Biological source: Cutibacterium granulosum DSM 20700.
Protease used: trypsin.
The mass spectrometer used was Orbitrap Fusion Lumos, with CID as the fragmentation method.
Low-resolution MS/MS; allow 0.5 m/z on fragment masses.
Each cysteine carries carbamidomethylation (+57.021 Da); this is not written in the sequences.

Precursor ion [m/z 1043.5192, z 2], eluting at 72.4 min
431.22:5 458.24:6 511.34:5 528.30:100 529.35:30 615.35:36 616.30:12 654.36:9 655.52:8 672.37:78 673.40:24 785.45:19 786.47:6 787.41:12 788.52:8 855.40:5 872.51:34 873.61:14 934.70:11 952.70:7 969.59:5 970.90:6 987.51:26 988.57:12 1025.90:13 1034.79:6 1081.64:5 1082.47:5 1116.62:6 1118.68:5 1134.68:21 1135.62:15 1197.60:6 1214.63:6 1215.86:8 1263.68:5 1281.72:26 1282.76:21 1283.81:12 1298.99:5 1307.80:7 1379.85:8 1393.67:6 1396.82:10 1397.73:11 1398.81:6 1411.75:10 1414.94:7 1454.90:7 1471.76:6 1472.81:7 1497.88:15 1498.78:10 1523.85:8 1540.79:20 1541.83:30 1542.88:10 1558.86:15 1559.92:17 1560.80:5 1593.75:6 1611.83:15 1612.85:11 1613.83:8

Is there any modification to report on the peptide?
No, none to report.

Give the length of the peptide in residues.
Number of residues: 20.

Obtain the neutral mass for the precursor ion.
It is 2085.024 Da, since (m/z − 1.00728) × 2 gives that value.

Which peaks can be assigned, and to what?
y5	431.22
y6	528.30
y7	615.35
y8	672.37
y9	785.45
y10	872.51
y11	987.51
y12	1134.68
y13	1281.72
y15	1497.88
y16	1611.83
b8	952.70
b10	1214.63
b13	1471.76
b14	1558.86
y6-NH3	511.34
y8-H2O	654.36
y10-NH3	855.40
y11-H2O	969.59
y12-H2O	1116.62
y13-H2O	1263.68
y14-NH3	1393.67
y16-H2O	1593.75
b7-H2O	787.41
b9-H2O	1081.64
b10-NH3	1197.60
b12-H2O	1396.82
b12-NH3	1397.73
b14-H2O	1540.79
b14-NH3	1541.83
precursor-H2O²⁺	1034.79
y6+i	529.35
y7+i	616.30
y8+i	673.40
y9+i	786.47
y10+i	873.61
y11+i	988.57
y12+i	1135.62
y13+i	1282.76
b12-NH3+i	1398.81
b13+i	1472.81
y15+i	1498.78
b14-NH3+i	1542.88
b14+i	1559.92
y16+i	1612.85

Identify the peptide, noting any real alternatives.
FLTINSEFFDSLGSPGGAAR
Estimated probability: 99%

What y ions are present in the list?
y5, y6, y7, y8, y9, y10, y11, y12, y13, y15 and y16.

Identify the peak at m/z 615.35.
Peak m/z 615.35 -> y7: the last 7 residues (SPGGAAR), charge 1+.

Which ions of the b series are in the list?
b8, b10, b13 and b14.

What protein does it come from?
Ferredoxin (H641_07597, U1GBT8), residues 68 to 87.